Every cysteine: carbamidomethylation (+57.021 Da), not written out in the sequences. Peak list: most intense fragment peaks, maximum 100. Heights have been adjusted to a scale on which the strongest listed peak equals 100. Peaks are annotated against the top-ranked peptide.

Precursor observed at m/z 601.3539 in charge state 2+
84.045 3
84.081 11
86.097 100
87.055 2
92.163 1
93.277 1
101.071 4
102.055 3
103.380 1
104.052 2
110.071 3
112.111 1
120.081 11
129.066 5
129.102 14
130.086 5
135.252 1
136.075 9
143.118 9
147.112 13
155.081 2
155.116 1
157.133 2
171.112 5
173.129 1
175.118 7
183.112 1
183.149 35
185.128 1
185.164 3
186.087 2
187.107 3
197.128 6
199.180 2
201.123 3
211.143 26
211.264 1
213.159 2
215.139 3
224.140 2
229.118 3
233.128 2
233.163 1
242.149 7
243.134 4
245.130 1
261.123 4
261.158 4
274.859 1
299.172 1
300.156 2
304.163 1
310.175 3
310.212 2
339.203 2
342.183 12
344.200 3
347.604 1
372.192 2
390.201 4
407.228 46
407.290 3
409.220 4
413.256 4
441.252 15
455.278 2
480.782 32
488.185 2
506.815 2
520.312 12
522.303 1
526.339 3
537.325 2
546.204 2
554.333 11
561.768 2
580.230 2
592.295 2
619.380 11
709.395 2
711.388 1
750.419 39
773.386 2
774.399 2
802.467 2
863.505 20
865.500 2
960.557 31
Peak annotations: 147.11 y1, 310.18 y2, 407.23 y3, 520.31 y4, 619.38 y5, 750.42 y6, 863.51 y7, 960.56 y8, 480.78 y8 2+, 537.33 y9 2+, 129.07 b2, 242.15 b3, 339.20 b4, 129.10 y1-H2O, 130.09 y1-NH3, 390.20 y3-NH3, 224.14 b3-H2O, 101.07 a2, 157.13 internal AL-CO, 183.15 internal LP-CO, 185.13 internal AL, 185.16 internal VL-CO, 211.14 internal LP, 213.16 internal VL, 233.13 internal PY-CO, 245.13 internal LM, 261.12 internal PY, 310.21 internal VLP, 342.18 internal PLM, 344.20 internal LMV, 441.25 internal PLMV, 554.33 internal PLMVL, 84.08 K-NH3 immonium, 86.10 L/I immonium, 104.05 M immonium, 136.08 Y immonium
Potential peptides:
1. GALPLMVLPYK (99%)
Molecular formula: C58H96N12O13S | Theoretical neutral mass: 1200.6941 Da | Error: -0.7 ppm | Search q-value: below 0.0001 | Order taken from the database: G1-A2

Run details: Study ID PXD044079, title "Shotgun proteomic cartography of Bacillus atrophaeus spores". Derived from Bacillus atrophaeus ATCC 9372. Experimental condition: strain: ATCC 9372; material: spores; extract: SDS-PAGE single band, trypsin digest. The proteins had been digested by trypsin. For these measurements the instrument was Q Exactive HF.